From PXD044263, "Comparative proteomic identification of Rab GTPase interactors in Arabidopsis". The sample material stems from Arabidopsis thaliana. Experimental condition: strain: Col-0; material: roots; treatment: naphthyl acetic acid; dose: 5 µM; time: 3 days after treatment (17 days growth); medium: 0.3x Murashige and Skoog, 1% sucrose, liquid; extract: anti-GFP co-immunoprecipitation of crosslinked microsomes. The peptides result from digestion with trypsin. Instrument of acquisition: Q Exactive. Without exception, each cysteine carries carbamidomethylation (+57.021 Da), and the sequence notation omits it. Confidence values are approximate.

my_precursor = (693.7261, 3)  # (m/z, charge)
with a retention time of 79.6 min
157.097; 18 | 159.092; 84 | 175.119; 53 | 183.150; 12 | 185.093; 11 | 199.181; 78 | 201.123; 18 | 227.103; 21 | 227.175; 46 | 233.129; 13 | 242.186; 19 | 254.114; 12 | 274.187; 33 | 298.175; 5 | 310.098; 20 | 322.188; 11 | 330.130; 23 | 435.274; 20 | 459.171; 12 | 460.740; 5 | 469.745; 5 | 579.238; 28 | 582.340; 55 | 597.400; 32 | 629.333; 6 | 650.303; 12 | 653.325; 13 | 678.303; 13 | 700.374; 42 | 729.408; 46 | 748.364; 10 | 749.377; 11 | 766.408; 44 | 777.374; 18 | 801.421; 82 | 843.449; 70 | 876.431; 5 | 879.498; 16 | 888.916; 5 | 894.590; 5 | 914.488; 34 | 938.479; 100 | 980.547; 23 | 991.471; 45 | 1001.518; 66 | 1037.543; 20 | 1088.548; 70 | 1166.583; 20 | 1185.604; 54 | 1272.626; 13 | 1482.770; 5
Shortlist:
- LILKEPISPSSANFFLFR: near certain
Chemical formula: C100H155N23O25 | Precursor mass error: +0.0 ppm | Explained intensity: 51% | Observed mass: 2078.156 Da
What each peak is:
157.097; 18 SP-CO internal | 159.092; 84 ? | 175.119; 53 y1+ | 183.150; 12 ? | 185.093; 11 SP internal | 199.181; 78 a2+ | 201.123; 18 IS internal | 227.103; 21 EP internal | 227.175; 46 b2+ | 233.129; 13 ? | 242.186; 19 LK internal | 254.114; 12 ? | 274.187; 33 ? | 298.175; 5 PIS internal | 310.098; 20 ? | 322.188; 11 y2+ | 330.130; 23 ? | 435.274; 20 y3+ | 459.171; 12 ? | 460.740; 5 ? | 469.745; 5 ? | 579.238; 28 ? | 582.340; 55 y4+ | 597.400; 32 b5+ | 629.333; 6 ? | 650.303; 12 ? | 653.325; 13 ? | 678.303; 13 ? | 700.374; 42 ? | 729.408; 46 y5+ | 748.364; 10 ? | 749.377; 11 ? | 766.408; 44 ? | 777.374; 18 ? | 801.421; 82 ? | 843.449; 70 y6+ | 876.431; 5 ? | 879.498; 16 b16++ | 888.916; 5 ? | 894.590; 5 ? | 914.488; 34 y7+ | 938.479; 100 ? | 980.547; 23 ? | 991.471; 45 ? | 1001.518; 66 y8+ | 1037.543; 20 ? | 1088.548; 70 y9+ | 1166.583; 20 ? | 1185.604; 54 y10+ | 1272.626; 13 y11+ | 1482.770; 5 y13+